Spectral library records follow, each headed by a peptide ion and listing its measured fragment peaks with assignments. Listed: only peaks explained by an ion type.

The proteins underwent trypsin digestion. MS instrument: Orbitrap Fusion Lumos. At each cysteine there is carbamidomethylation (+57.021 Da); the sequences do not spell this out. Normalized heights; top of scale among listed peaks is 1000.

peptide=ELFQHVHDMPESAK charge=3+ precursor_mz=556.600
102.05 129 a1
110.07 406 immonium H
120.08 867 immonium F
129.10 385 y1-H2O
130.09 279 y1-NH3
147.11 421 y1
199.11 63 int. PE-CO
201.12 126 y2-NH3
209.14 213 int. HV-CO
215.14 964 a2
218.15 146 y2
227.10 122 int. PE
237.13 258 int. HV
243.13 124 b2
276.13 139 int. FQ
296.12 148 int. PES-H2O
305.18 310 y3
314.13 141 int. PES
413.19 297 int. FQH
437.22 135 b7-H2O++
475.89 67 y12+++
489.22 87 int. HVHD
503.75 67 b8++
512.26 247 int. FQHV
531.28 892 y5
637.31 213 b5-H2O
662.32 346 y6
736.38 106 b6-H2O
777.34 478 y7
914.40 1000 y8
988.46 861 b8-H2O
1013.48 239 y9
1119.49 152 b9-H2O
1150.53 687 y10
1261.57 716 y11-NH3
1425.65 667 y12
P(correct): 0.99

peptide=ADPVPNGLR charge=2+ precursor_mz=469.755
129.11 13 immonium R
158.09 21 y1-NH3
159.08 61 a2
175.12 60 y1
187.07 51 b2
278.66 139 y5++
284.12 61 b3
312.16 173 int. DPV
345.22 21 y3
382.21 21 int. PNGL
441.25 26 y4-H2O
459.26 23 y4
539.29 50 y5-NH3
556.32 1000 y5
655.38 33 y6
752.44 229 y7
P(correct): 0.99